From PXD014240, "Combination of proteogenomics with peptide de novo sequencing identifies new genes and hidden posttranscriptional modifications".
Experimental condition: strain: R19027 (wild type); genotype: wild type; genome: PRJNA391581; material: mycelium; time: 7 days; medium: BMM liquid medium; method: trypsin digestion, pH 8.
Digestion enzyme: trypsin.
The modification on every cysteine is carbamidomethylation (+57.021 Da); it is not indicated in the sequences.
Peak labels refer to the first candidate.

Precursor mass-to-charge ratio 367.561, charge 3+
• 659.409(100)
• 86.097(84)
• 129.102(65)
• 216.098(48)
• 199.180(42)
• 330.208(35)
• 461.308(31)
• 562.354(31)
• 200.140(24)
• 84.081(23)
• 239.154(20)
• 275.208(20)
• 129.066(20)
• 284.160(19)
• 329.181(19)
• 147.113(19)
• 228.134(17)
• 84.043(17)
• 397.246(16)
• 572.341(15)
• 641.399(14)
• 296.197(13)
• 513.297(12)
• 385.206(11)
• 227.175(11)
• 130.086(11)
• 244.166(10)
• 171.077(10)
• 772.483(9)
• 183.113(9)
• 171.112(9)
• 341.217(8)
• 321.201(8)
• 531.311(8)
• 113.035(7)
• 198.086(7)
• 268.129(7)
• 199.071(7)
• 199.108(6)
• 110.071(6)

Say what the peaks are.
ion	m/z
immonium K-NH3	84.08
immonium L/I	86.10
y1-H2O	129.10
y1-NH3	130.09
y1	147.11
int. PT-CO	171.11
b2-H2O	198.09
b2-NH3	199.07
int. PT	199.11
int. LL-CO	199.18
int. NL-CO	200.14
b2	216.10
int. LL	227.18
int. NL	228.13
y2	275.21
y6-H2O(2+)	321.20
b3	329.18
y6(2+)	330.21
int. NLL	341.22
int. PTSV	385.21
y4	461.31
y5	562.35
y6-H2O	641.40
y6	659.41

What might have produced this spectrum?
* TNLLPTSVKK, 0.99

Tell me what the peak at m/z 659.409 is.
That's y6 at m/z 659.409, in other words the last 6 residues (PTSVKK), charge 1+.